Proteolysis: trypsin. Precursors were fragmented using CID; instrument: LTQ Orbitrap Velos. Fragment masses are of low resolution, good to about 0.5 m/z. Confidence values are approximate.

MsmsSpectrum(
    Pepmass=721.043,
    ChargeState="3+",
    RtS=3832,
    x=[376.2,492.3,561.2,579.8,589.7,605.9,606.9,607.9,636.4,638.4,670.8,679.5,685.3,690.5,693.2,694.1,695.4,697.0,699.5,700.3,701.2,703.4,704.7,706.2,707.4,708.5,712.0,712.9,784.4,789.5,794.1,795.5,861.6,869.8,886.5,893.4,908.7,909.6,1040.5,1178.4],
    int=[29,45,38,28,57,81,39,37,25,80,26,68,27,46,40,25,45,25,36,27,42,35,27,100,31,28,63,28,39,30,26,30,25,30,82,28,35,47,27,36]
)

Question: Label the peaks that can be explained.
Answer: 492.3 -> y9++; 561.2 -> b8++; 589.7 -> b9++; 638.4 -> b10++; 690.5 -> y6+; 706.2 -> y13++; 784.4 -> y14++; 789.5 -> y7+; 886.5 -> y8+; 909.6 -> y16++; 1040.5 -> y10+; 1178.4 -> b9+

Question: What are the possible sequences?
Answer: C[Nethylmaleimide]DLHRLEEGPPVTTVLTR - 0.99

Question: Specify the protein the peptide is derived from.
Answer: Pyruvate dehydrogenase E1 component subunit alpha, somatic form, mitochondrial (Pdha1, P35486), residues 41 to 58.

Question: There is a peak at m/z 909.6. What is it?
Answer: The peak at m/z 909.6 belongs to y16++, i.e. the last 16 residues (LHRLEEGPPVTTVLTR), charge 2+.

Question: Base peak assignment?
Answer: The m/z 706.2 peak is y13++, meaning the last 13 residues (LEEGPPVTTVLTR), charge 2+.